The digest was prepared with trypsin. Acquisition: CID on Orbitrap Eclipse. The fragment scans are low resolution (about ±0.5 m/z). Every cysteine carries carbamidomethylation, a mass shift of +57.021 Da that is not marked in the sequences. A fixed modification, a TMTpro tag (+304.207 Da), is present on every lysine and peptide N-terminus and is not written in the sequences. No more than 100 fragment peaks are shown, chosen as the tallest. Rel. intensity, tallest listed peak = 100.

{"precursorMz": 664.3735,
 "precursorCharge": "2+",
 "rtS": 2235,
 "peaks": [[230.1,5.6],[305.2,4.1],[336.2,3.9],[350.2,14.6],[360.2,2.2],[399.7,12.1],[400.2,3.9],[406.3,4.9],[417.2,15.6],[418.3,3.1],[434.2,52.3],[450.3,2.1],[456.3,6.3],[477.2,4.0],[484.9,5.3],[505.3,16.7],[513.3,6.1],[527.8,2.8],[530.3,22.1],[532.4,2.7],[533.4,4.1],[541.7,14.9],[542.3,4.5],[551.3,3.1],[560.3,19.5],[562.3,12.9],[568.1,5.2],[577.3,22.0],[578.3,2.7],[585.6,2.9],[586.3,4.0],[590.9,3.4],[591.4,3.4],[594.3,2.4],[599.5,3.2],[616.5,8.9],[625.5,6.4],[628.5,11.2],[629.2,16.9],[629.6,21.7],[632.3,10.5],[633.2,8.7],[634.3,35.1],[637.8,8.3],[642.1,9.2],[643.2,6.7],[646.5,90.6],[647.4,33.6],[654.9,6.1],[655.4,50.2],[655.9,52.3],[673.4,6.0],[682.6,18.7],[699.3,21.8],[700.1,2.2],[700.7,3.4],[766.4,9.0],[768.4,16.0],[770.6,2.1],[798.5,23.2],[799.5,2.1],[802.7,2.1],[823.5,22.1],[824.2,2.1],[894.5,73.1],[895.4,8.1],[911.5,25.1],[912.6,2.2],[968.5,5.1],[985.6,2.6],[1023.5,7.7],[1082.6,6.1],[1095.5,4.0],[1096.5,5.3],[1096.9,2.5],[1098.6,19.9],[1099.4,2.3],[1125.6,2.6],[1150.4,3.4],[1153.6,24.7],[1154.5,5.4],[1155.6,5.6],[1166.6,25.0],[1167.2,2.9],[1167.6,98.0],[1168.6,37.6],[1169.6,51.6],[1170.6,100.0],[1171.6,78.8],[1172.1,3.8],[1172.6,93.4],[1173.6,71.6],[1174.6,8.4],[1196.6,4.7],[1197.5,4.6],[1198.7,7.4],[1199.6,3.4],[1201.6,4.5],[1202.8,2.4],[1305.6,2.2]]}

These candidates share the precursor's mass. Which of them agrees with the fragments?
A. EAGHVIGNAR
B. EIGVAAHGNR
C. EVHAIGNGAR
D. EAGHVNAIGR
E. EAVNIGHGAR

The answer is A.

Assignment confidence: 0.99
Labelled peaks:
y3 360.2
b5^2 399.7
y4-NH3 400.2
a1 406.3
y4 417.2
y4+i 418.3
b1 434.2
a2 477.2
b2 505.3
y5-NH3 513.3
y5 530.3
b3 562.3
b9^2 577.3
y6 629.6
p-H2O^2 655.4
b4 699.3
y7 766.4
b5 798.5
b5+i 799.5
y8 823.5
y9 894.5
y9+i 895.4
b6 911.5
b6+i 912.6
b8 1082.6
a9 1125.6
b9 1153.6
b9+i 1154.5